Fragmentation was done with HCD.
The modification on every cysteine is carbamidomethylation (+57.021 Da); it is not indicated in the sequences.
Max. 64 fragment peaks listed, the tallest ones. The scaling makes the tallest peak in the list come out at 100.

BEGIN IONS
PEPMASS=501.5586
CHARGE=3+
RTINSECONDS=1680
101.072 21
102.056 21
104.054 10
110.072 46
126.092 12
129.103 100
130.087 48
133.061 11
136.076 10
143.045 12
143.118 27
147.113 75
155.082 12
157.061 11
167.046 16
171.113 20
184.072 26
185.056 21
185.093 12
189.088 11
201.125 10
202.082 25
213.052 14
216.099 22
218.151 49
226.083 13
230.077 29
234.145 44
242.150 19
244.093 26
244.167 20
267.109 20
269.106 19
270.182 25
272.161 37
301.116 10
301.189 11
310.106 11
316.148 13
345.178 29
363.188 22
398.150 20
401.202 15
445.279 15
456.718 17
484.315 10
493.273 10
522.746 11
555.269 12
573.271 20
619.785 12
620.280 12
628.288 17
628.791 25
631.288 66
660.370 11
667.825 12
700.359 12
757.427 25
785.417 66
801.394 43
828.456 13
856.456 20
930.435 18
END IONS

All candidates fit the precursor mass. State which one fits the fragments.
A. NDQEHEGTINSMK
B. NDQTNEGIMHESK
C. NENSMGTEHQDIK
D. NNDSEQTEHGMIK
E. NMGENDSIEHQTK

Option B.

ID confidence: 0.99
Peak identities:
y1	147.11
y2	234.15
y3	363.19
y5	631.29
y5²⁺	316.15
y7	801.39
y7²⁺	401.20
y8	930.44
y9²⁺	522.75
y10²⁺	573.27
b2	230.08
y1-H2O	129.10
y1-NH3	130.09
y3-H2O	345.18
y8-H2O²⁺	456.72
y11-H2O²⁺	628.29
y11-NH3²⁺	628.79
b2-NH3	213.05
a2	202.08
int NEG	301.12
int MHE	398.15
imm Q	101.07
imm E	102.06
imm M	104.05
imm H	110.07